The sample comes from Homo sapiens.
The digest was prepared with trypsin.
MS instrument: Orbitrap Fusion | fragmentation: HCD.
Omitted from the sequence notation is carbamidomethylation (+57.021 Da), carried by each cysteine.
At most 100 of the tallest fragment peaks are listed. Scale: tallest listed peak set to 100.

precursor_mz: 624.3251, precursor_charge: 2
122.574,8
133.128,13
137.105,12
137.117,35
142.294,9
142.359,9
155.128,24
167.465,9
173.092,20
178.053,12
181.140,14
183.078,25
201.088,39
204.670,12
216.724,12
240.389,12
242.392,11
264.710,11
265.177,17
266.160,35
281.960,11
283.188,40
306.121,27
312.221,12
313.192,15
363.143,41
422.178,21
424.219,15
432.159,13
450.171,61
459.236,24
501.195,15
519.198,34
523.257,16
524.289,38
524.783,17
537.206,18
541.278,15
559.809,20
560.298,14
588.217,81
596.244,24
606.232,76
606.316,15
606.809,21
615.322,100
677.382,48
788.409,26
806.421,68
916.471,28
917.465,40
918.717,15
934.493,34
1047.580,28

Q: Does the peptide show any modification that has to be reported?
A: Yes: a heavy SILAC label on K6 and a heavy SILAC label on K10.

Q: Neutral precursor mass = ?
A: The calculation (m/z − 1.00728) × 2 returns 1246.636 Da.

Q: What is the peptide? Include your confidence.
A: EALQEK[+8.0142]EEQK[+8.0142], probability 99%

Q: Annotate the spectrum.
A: 155.13 = y1+ | 283.19 = y2+ | 541.28 = y4+ | 677.38 = y5+ | 806.42 = y6+ | 934.49 = y7+ | 1047.58 = y8+ | 524.29 = y8++ | 559.81 = y9++ | 201.09 = b2+ | 137.12 = y1-H2O+ | 265.18 = y2-H2O+ | 266.16 = y2-NH3+ | 523.26 = y4-H2O+ | 788.41 = y6-H2O+ | 916.47 = y7-H2O+ | 917.47 = y7-NH3+ | 459.24 = y7-NH3++ | 183.08 = b2-H2O+ | 424.22 = b4-H2O+ | 173.09 = a2+ | 615.32 = prec-H2O++

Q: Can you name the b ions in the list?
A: b2.

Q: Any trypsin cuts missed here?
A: Zero missed sites.

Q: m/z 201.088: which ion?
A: The ion observed at m/z 201.088 is b2+. It represents the first 2 residues (EA), charge 1+.

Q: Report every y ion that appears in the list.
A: y1, y2, y4, y5, y6, y7, y8 and y9.